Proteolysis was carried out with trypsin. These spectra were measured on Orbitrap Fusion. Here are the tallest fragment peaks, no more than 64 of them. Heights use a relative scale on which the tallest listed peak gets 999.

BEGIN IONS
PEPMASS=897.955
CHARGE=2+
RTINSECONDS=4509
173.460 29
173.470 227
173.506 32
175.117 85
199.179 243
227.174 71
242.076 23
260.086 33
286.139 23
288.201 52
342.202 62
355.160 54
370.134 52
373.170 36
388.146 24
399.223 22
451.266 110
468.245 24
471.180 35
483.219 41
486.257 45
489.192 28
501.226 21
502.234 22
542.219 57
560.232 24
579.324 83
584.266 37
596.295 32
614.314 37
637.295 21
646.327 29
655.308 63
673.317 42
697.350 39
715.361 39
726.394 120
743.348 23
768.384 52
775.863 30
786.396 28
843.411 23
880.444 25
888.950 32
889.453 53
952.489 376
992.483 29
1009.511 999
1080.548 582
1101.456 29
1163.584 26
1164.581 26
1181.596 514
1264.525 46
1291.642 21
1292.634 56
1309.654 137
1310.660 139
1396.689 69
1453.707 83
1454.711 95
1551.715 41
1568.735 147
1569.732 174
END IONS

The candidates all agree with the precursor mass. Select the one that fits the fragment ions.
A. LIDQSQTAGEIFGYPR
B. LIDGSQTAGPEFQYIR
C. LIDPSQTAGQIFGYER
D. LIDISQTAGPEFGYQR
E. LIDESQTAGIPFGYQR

B, which is LIDGSQTAGPEFQYIR.

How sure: 99%
Ion assignments: 1009.511: y8 | 1080.548: y9 | 1181.596: y10 | 952.489: y7 | 199.179: a2 | 1569.732: y14 M+1 | 1568.735: y14 | 1310.660: y11 M+1 | 1309.654: y11 | 726.394: y5 | 451.266: y3 | 1454.711: y13 M+1 | 175.117: y1 | 579.324: y4 | 1453.707: y13 | 227.174: b2 | 1396.689: y12 | 342.202: b3 | 1292.634: y11-NH3 | 355.160: internal AGPE | 889.453: prec-H2O^2+ M+1 | 768.384: b8-H2O | 288.201: y2 | 486.257: b5 | 1551.715: y14-NH3 | 715.361: b7 | 697.350: b7-H2O | 614.314: b6 | 373.170: internal IDGS | 260.086: internal DGS | 888.950: prec-H2O^2+ | 775.863: y14-H2O^2+ | 646.327: y11-H2O^2+ | 992.483: y8-NH3 | 786.396: b8 | 1164.581: y10-H2O M+1 | 1163.584: y10-H2O | 388.146: internal DGSQ | 468.245: b5-H2O | 286.139: internal IDG | 242.076: internal DGS-H2O | 843.411: b9 | 399.223: b4 | 1291.642: y11-H2O